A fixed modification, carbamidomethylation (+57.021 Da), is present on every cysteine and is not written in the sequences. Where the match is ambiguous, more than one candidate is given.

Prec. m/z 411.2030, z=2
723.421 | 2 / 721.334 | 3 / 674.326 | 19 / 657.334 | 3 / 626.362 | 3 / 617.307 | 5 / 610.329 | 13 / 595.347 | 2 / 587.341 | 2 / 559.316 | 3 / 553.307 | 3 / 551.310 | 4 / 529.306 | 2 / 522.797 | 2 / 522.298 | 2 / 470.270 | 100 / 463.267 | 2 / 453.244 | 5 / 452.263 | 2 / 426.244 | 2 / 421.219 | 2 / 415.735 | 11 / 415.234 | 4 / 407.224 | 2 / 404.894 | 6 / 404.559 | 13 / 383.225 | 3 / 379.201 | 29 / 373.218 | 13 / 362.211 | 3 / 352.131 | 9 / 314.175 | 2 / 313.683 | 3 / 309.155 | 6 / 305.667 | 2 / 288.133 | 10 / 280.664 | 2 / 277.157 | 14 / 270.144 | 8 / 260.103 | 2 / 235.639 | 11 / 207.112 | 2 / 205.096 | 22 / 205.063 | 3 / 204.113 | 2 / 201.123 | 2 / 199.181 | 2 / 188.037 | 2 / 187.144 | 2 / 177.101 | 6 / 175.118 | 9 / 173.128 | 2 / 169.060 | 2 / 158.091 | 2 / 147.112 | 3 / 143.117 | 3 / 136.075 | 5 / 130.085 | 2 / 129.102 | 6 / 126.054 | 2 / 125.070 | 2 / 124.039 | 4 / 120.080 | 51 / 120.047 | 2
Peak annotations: [(470.270, "y4"), (120.080, "imm. F"), (379.201, "precursor-CH4SO++"), (205.096, "b2"), (674.326, "y6"), (277.157, "y5-CH4SO++"), (610.329, "y6-CH4SO"), (373.218, "y3"), (235.639, "y4++"), (288.133, "b3-CH4SO"), (352.131, "b3"), (175.118, "y1"), (309.155, "y5++"), (177.101, "a2"), (453.244, "y4-NH3"), (617.307, "y5"), (553.307, "y5-CH4SO"), (205.063, "internal GM[Oxidation]"), (452.263, "y4-H2O"), (158.091, "y1-NH3")]
ID: FGM[Oxidation]PPTR, probability 0.99
Elemental formula: C36H56N10O10S; Precursor mass error: +1.6 ppm; Explained intensity: 71%; Source protein: Uncharacterized protein (C08F8.3, S6FN37); Protein positions: 100-106; Taxon: Caenorhabditis elegans; Observed mass: 820.391 Da; Residues the ladder does not order: P5-T6

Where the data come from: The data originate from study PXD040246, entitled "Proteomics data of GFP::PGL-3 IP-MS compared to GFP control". Source organism: Caenorhabditis elegans. Enzyme used for proteolysis: trypsin. Instrument: Orbitrap Exploris 480, HCD.